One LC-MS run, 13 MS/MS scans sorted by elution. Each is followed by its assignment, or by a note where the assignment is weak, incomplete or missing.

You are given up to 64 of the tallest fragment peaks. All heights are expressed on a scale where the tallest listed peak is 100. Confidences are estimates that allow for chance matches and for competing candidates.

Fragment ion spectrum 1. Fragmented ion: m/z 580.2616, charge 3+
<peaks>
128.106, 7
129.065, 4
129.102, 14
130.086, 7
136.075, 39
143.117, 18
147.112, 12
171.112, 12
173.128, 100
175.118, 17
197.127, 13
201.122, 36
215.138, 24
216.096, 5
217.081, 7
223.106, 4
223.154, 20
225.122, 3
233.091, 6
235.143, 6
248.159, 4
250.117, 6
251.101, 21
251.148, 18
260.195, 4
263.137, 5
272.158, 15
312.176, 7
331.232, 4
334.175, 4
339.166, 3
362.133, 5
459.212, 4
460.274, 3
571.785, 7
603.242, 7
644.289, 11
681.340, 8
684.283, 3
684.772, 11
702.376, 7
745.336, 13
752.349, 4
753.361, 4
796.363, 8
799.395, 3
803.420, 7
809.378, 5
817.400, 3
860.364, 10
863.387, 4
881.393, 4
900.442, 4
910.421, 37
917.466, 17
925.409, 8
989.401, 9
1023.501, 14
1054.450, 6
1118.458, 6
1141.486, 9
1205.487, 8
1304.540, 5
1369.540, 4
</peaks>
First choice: TVAVYSEQ[+0.9840]DTGQM[+15.9949]HR
Confidence: high
Peak labels:
- a2, 173.128
- immonium Y, 136.075
- b2, 201.122
- int YS, 251.101
- int VA-CO, 143.117
- y1, 175.118
- b3, 272.158
- y6, 745.336
- int VA, 171.112
- y5, 644.289
- y11(2+), 684.772
- y7, 860.364
- y8, 989.401
- y10-CH4SO, 1141.486
- y6-CH4SO, 681.340
- y8-CH4SO, 925.409
- y7-CH4SO, 796.363
- y10, 1205.487
- y2, 312.176
- int SE, 217.081
- y10(2+), 603.242
- int YS-H2O, 233.091
- int VY-CO, 235.143
- y9, 1118.458
- y9-CH4SO, 1054.450
- y11-CH4SO, 1304.540
- int VY, 263.137
- int YS-CO, 223.106
- y3, 459.212
- int AVY, 334.175

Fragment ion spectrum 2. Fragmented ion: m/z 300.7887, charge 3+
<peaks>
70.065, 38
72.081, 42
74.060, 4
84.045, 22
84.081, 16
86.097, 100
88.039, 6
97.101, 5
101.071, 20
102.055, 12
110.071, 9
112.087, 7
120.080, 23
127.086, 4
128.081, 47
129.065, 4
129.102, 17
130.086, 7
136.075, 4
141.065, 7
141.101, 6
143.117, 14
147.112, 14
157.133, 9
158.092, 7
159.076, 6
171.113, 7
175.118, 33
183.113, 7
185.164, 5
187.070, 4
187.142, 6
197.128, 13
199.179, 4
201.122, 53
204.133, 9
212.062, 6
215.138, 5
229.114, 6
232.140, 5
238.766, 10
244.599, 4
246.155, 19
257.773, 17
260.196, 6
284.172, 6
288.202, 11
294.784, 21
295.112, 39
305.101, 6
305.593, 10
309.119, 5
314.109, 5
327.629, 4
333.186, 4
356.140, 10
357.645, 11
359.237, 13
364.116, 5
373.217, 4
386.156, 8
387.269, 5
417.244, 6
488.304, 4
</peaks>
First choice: EGPEGFAR + a calcium ion in place of two protons (+37.947 Da) (site open)
Confidence: low
Peak labels:
- precursor-NH3(3+), 295.112
- immonium P, 70.065
- y1, 175.118
- immonium F, 120.080
- immonium E-H2O, 84.045
- precursor-H2O(3+), 294.784
- y2, 246.155
- y7(3+), 257.773
- a1, 102.055
- y6(2+), 357.645
- y6(3+), 238.766
- y7(2+), 386.156
- immonium R-NH3, 112.087
- y1-NH3, 158.092
- a2, 159.076
- y5(2+), 309.119
- b2, 187.070

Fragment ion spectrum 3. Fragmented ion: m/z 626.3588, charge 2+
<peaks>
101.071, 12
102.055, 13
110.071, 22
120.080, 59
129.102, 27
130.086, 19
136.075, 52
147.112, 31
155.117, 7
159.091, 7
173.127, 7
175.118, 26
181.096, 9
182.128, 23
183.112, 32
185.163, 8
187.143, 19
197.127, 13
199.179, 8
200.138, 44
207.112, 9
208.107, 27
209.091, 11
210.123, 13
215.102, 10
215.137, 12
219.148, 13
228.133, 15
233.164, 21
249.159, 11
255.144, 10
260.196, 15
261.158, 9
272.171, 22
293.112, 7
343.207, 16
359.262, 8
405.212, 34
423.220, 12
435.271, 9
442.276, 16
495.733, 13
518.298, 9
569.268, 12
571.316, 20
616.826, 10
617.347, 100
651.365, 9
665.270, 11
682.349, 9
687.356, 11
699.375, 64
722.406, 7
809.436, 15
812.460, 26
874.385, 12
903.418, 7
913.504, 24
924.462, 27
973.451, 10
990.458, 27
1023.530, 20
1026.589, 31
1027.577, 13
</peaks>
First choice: QPLTIQEVAPR
Confidence: high
Peak labels:
- precursor-H2O(2+), 617.347
- y6, 699.375
- y9, 1026.589
- b2-H2O, 208.107
- y1, 175.118
- y7, 812.460
- y8, 913.504
- y2, 272.171
- y5, 571.316
- y3, 343.207
- y4, 442.276
- immonium E, 102.055
- a1, 101.071
- b4-NH3, 423.220
- b2-NH3, 209.091
- y2-NH3, 255.144
- y6-NH3, 682.349

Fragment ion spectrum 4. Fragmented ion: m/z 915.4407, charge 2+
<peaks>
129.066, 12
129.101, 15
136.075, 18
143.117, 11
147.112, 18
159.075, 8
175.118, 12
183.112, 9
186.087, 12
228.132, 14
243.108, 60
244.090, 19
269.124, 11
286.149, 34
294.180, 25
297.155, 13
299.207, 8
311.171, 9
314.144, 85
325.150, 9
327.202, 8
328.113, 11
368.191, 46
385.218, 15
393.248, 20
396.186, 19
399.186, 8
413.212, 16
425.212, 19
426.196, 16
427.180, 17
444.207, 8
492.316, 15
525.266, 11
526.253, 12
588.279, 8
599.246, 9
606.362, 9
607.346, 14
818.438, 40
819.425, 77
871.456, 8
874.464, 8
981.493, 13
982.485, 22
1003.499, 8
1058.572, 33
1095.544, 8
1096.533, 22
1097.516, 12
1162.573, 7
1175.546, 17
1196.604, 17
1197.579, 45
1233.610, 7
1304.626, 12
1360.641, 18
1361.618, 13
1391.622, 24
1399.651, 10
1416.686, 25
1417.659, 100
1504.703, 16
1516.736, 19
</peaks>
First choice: GANAVGYTNYPDN[+0.9840]VVFK
Confidence: medium
Runners-up: GANAVGYTN[+0.9840]YPDNVVFK (very low)
Peak labels for the first candidate:
- y12, 1417.659
- b4, 314.144
- y7, 819.425
- b3, 243.108
- y10, 1197.579
- a4, 286.149
- y2, 294.180
- y9, 1096.533
- y8, 982.485
- y3, 393.248
- y13, 1516.736
- b5-NH3, 396.186
- immonium Y, 136.075
- y11, 1360.641
- y1, 147.112
- int PDN[+0.9840]V, 427.180
- b5, 413.212
- y1-H2O, 129.101
- a5, 385.218
- y4, 492.316
- y5, 607.346
- int AVG, 228.132
- int AN, 186.087
- b2, 129.066
- int PDN[+0.9840], 328.113
- y12-H2O, 1399.651

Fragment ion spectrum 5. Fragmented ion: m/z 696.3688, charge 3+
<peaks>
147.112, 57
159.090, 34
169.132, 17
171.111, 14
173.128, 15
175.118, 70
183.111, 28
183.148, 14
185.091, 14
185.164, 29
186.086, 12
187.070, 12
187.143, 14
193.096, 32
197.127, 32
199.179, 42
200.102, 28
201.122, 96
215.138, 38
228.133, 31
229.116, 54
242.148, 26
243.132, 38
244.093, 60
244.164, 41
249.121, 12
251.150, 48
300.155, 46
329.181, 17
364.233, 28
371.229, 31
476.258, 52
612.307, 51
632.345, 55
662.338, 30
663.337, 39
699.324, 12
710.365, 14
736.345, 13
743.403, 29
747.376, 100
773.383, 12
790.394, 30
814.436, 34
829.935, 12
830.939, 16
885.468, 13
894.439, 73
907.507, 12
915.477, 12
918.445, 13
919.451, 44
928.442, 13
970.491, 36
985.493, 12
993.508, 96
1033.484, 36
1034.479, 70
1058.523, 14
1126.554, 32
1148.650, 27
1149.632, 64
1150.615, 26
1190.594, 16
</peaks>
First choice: DLAQLQVQSDLDKADLSAR as its M+1 isotope
Confidence: medium
Peak labels:
- a2, 201.122
- y1, 175.118
- b2, 229.116
- b3, 300.155
- y7-NH3, 743.403
- y11, 1190.594
- y14(2+), 773.383
- y15(2+), 829.935

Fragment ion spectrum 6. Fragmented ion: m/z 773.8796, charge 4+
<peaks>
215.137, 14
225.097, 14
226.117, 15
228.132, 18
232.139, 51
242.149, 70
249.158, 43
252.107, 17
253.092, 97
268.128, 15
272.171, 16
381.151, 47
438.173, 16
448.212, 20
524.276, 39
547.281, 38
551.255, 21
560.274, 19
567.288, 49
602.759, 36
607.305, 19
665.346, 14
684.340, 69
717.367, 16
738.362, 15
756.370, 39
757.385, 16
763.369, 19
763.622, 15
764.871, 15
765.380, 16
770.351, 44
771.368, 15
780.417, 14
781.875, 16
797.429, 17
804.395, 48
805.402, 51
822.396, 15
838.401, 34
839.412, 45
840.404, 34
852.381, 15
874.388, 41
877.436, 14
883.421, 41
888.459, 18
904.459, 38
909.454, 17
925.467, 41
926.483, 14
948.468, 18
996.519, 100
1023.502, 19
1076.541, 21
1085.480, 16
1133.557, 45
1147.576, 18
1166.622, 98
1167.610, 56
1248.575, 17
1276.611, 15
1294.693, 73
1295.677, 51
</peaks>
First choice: LQVEHTVTEEITDVDLVHAQIHVSEGR + a calcium ion in place of two protons (+37.947 Da) (site open)
Confidence: fairly high
Peak labels:
- y9, 996.519
- b2, 242.149
- y6, 684.340
- y2, 232.139
- y10(2+), 567.288
- y8, 925.467
- b15(2+), 874.388
- y5, 547.281
- b10(2+), 602.759
- y4, 448.212
- y16(2+), 888.459
- y7, 797.429
- y14(2+), 780.417

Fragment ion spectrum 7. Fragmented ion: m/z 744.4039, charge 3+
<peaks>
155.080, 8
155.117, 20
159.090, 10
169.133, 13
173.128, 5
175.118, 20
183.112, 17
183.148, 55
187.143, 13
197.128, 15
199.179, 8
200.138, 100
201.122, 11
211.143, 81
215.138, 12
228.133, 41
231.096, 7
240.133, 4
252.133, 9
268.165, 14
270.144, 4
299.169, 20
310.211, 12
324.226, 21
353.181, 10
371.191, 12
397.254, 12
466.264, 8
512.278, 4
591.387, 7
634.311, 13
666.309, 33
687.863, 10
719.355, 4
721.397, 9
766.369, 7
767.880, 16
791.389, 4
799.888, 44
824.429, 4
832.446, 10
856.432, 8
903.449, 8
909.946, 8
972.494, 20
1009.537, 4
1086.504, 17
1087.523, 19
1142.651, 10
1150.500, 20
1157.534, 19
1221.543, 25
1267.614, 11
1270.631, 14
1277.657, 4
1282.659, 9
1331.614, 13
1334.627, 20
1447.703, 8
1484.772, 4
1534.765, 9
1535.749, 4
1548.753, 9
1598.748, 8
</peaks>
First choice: IPVPILPGLPM[+15.9949]N[+0.9840]NHGNYIVR
Confidence: fairly high
Peak labels:
- b2, 211.143
- a2, 183.148
- y14(2+), 799.888
- y11(2+), 666.309
- int PIL, 324.226
- y1, 175.118
- y8, 972.494
- y9, 1087.523
- int LPG, 268.165
- y11-CH4SO(2+), 634.311
- y11, 1331.614
- b3, 310.211
- y11-CH4SO, 1267.614
- y14-CH4SO, 1534.765
- y6, 721.397
- y15(2+), 856.432
- int PILPGL, 591.387
- y15-CH4SO(2+), 824.429

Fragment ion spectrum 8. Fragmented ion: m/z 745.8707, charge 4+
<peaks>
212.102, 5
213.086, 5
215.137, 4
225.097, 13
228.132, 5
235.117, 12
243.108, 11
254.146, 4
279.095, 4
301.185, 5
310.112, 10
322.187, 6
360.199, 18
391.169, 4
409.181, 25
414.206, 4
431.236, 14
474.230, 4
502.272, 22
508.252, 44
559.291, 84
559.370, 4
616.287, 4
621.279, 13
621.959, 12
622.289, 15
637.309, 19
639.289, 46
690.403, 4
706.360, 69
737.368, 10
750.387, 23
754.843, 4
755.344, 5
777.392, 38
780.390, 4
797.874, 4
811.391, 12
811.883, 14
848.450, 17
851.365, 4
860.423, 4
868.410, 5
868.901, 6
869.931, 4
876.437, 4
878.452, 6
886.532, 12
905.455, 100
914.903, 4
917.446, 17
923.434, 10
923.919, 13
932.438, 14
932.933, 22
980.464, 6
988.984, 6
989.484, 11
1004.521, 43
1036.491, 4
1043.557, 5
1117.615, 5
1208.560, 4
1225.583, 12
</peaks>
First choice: N[+0.9840]HGVVMPDANKENTLNQLVGAAFGAAGQR
Confidence: high
Peak labels:
- y10, 905.455
- y6, 559.291
- y7, 706.360
- b6, 639.289
- b5, 508.252
- y11, 1004.521
- y8, 777.392
- b4, 409.181
- b17(2+) iso1, 932.933
- y5, 502.272
- y3, 360.199
- y9, 848.450
- b17(3+) iso1, 622.289
- y4, 431.236
- b17(2+), 932.438
- b17-NH3(2+), 923.919
- b6-H2O, 621.279
- a2, 225.097
- b15(2+), 811.391
- b17(3+), 621.959
- int NQ, 243.108
- b18(2+) iso1, 989.484
- b17-H2O(2+), 923.434
- b3, 310.112
- b18-NH3(2+), 980.464
- b18(2+), 988.984
- y12, 1117.615
- b14(2+) iso1, 755.344
- int LN, 228.132
- b16(2+), 868.410
- int PD, 213.086
- y4-NH3, 414.206
- b4-H2O, 391.169
- b14(2+), 754.843
- b8, 851.365
- int TL, 215.137

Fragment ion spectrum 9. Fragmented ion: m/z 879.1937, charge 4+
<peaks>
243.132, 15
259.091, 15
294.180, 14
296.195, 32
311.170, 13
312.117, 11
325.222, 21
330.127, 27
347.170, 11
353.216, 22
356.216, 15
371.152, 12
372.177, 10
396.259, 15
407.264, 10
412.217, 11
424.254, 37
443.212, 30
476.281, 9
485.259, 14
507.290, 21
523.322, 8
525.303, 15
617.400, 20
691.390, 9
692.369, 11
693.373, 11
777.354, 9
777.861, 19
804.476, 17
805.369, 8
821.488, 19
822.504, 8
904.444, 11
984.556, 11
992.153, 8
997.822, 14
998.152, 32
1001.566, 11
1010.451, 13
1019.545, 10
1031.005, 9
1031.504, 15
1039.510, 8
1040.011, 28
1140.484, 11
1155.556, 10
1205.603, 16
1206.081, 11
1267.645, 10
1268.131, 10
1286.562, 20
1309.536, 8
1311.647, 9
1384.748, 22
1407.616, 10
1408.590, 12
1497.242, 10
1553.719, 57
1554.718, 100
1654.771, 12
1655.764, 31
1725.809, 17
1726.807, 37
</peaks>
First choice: AGVPVVPGTDSPISSLHEAHEFSNTYGFPIIFK
Confidence: fairly high
Peak labels:
- b5, 424.254
- y27(3+) iso1, 998.152
- y5, 617.400
- y7, 821.488
- a5, 396.259
- y2, 294.180
- y27(3+), 997.822
- b24-H2O(2+), 1206.081
- y8, 984.556
- y22(2+), 1267.645
- y3, 407.264
- b6, 523.322

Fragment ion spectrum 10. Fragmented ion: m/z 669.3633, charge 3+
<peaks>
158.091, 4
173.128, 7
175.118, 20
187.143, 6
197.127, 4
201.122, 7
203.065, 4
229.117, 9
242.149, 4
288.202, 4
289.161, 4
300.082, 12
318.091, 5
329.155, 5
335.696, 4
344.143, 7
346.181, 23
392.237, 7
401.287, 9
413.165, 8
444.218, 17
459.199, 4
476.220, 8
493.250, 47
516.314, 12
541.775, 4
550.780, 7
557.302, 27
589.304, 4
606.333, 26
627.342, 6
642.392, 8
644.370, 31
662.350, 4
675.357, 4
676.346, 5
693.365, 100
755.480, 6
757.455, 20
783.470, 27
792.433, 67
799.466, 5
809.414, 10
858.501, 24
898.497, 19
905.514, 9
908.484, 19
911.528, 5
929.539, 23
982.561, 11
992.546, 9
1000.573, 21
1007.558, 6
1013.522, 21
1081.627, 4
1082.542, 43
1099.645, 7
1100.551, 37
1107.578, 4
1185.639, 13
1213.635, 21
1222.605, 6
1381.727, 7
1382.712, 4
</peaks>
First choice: unidentified

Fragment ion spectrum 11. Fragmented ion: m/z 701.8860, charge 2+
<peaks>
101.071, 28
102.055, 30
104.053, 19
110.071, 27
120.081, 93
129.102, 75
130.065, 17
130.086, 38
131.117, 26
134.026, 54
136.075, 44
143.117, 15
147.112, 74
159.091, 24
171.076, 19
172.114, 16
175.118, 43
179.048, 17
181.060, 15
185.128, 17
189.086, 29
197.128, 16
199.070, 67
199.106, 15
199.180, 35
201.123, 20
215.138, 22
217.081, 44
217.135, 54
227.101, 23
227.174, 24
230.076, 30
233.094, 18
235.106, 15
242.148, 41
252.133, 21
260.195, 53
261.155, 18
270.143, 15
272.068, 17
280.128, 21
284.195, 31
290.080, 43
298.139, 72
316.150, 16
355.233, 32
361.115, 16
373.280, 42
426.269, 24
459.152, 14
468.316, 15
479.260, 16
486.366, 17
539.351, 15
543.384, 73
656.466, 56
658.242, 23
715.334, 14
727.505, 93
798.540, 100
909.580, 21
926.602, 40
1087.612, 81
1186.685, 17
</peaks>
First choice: ESVC[+57.0215]Q[+0.9840]AALGLILK
Confidence: fairly high
Peak labels:
- y8, 798.540
- y7, 727.505
- y10, 1087.612
- y1-H2O, 129.102
- y1, 147.112
- y5, 543.384
- b3-H2O, 298.139
- b2-H2O, 199.070
- y6, 656.466
- y2, 260.195
- b2, 217.081
- int C[+57.0215]Q[+0.9840], 290.080
- y3, 373.280
- int ALG, 242.148
- y1-NH3, 130.086
- int LI-CO, 199.180
- int ALGL, 355.233
- int LGL, 284.195
- a1, 102.055
- a2, 189.086
- int LI, 227.174
- b6-H2O, 658.242
- int AL, 185.128
- y11, 1186.685
- y4, 486.366
- b3, 316.150
- int C[+57.0215]Q[+0.9840]A, 361.115

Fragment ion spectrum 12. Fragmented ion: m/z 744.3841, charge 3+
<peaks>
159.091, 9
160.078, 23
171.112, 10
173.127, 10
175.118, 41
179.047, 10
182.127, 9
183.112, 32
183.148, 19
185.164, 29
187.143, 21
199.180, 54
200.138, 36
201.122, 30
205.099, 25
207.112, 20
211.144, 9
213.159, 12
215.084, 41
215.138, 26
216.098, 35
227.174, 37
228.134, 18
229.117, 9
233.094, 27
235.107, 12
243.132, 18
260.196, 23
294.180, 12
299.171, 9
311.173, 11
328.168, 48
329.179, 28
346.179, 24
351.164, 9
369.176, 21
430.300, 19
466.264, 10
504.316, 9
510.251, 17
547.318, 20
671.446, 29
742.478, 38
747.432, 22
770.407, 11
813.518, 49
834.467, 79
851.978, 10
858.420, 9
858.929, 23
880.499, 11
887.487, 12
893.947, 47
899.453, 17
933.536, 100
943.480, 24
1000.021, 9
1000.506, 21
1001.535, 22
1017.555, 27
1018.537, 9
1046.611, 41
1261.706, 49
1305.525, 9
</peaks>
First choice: MTLVASEDYGDTLAAIQGLLK and a sodium ion in place of a proton (+21.982 Da), position not fixed by the fragments
Confidence: fairly high
Peak labels:
- y8, 813.518
- b3-H2O, 328.168
- y17(2+), 893.947
- b2-H2O, 215.084
- y7, 742.478
- y6, 671.446
- b2, 233.094
- a2, 205.099
- y18(2+), 943.480
- b3, 346.179
- y2, 260.196
- y3(2+), 187.143
- y4, 430.300
- int IQG, 299.171
- b12, 1305.525
- y16(2+), 858.420
- y19(2+), 1000.021

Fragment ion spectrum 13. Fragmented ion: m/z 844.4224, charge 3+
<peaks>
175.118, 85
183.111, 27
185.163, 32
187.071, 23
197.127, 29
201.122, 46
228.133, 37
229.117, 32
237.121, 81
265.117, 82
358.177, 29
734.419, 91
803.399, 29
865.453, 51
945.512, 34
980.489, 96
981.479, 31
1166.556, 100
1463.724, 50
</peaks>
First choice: TYVLQNSM[+15.9949]LPSIWDMGLELFR as its M+2 isotope
Confidence: medium
Runners-up: TYVLQN[+0.9840]SM[+15.9949]LPSIWDMGLELFR as its M+1 isotope (very low)
Peak labels for the first candidate:
- y9, 1166.556
- y8, 980.489
- y6, 734.419
- y1, 175.118
- b2, 265.117
- a2, 237.121
- y7, 865.453
- y12, 1463.724
- int SI, 201.122
- int M[+15.9949]LP, 358.177
- int SI-H2O, 183.111

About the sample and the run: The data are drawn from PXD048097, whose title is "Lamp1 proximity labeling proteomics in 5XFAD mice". Derived from Mus musculus. Conditions of this sample: treatment: proximity labeling with Lamp1 bait. Enzymatic digestion was performed using trypsin. Peptides were fragmented with HCD and the spectra were recorded on Q Exactive.